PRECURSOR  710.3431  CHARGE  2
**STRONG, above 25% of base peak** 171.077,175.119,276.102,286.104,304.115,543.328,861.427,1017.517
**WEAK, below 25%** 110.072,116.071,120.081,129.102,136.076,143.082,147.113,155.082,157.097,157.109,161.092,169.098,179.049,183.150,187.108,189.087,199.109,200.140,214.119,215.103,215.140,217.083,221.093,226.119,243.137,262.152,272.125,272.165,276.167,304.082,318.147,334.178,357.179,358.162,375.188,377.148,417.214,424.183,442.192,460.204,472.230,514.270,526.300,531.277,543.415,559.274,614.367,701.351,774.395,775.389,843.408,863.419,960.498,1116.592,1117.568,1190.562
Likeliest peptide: STDVGVSC[Carbamidomethyl]APGITR
Assignment confidence: strong, 90%
Mods: carbamidomethylation on C8; Formula: C57H98N18O22S; Error: -7.6 ppm; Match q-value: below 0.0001; From protein: Rds1 (NCU05143, Q1K598); Location: 342-355; Taxon: Neurospora crassa; Order taken from the database: S1-T2, P10-I12
Ions assigned: VG-28 internal = 129.102 | PG internal = 155.082 | VG internal = 157.097 | y(1)-18 = 157.109 | a(2) = 161.092 | AP internal = 169.098 | b(2)-18 = 171.077 | y(1) = 175.119 | VS internal = 187.108 | b(2) = 189.087 | DV internal = 215.103 | IT internal = 215.140 | TD internal = 217.083 | APG internal = 226.119 | DVG internal = 272.125 | y(2) = 276.167 | b(3)-18 = 286.104 | b(3) = 304.115 | b(5)-18 = 442.192 | b(5) = 460.204 | y(5)-17 = 526.300 | a(6) = 531.277 | y(5) = 543.328 | b(6) = 559.274 | y(6) = 614.367 | prec-18(2+) = 701.351 | y(7) = 774.395 | y(8)-18 = 843.408 | y(8) = 861.427 | y(9) = 960.498 | y(10) = 1017.517 | y(11) = 1116.592

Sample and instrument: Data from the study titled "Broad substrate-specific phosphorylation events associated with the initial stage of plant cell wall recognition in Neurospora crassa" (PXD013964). Sample organism: Neurospora crassa. Experimental condition: strain: FGSC 2489; genotype: wild type; medium: Vogel's salts, pre-grown on 2% sucrose; treatment: cellobiose; dose: 0.5%; time: 2 minute. Protein digestion was performed with trypsin. The data come from Q Exactive.